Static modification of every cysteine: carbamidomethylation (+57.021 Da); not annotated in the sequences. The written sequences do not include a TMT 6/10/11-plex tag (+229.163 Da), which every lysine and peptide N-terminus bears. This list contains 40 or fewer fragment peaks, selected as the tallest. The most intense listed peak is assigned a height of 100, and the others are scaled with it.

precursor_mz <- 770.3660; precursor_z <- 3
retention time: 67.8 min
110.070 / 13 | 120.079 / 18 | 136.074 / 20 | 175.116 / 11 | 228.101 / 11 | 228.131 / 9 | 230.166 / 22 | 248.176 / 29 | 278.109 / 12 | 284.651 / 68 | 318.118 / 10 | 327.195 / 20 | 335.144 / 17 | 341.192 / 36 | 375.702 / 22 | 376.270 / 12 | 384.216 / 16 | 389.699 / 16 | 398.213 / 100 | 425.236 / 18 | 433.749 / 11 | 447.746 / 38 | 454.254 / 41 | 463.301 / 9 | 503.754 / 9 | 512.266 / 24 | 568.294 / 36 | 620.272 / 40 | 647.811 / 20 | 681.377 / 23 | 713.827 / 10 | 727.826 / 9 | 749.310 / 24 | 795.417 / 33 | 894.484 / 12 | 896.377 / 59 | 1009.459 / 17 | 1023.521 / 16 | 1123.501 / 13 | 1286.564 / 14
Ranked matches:
#1 SHNLNVEYNIFEGVECR (99%)
Mods: only the fixed ones | Formula: C97[13C]4H154N27[15N]O32S | Precursor mass error: -15.0 ppm | Intensity explained: 82% | Bonds covered: 13 of 16 | Organism: Mus musculus | Measured neutral mass: 2308.076 Da
Peak assignments: 175.12 = y1 +R, 335.14 = y2 +C, 620.27 = y5 +GVE, 749.31 = y6 +E, 896.38 = y7 +F, 1009.46 = y8 +I, 1123.50 = y9 +N, 1286.56 = y10 +Y, 454.25 = b2 +SH, 568.29 = b3 +N, 284.65 = b3^2, 681.38 = b4 +L, 341.19 = b4^2, 795.42 = b5 +N, 398.21 = b5^2, 894.48 = b6 +V, 447.75 = b6^2, 1023.52 = b7 +E, 512.27 = b7^2, 318.12 = y2-NH3, 389.70 = b5-NH3^2, 503.75 = b7-NH3^2, 228.13 = internal NL, 278.11 = internal YN, 327.20 = internal LNV, 110.07 = immonium H, 120.08 = immonium F, 136.07 = immonium Y, 230.17 = intact tag

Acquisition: The sample comes from Mus musculus. The sample: run type: fraction series; material: striatum; mixed conditions: vehicle + L-dopa and sitagliptin + L-dopa; fraction: fraction 03. Proteins were digested with trypsin. Fragmentation was carried out by HCD, with Orbitrap Exploris 240 as the instrument.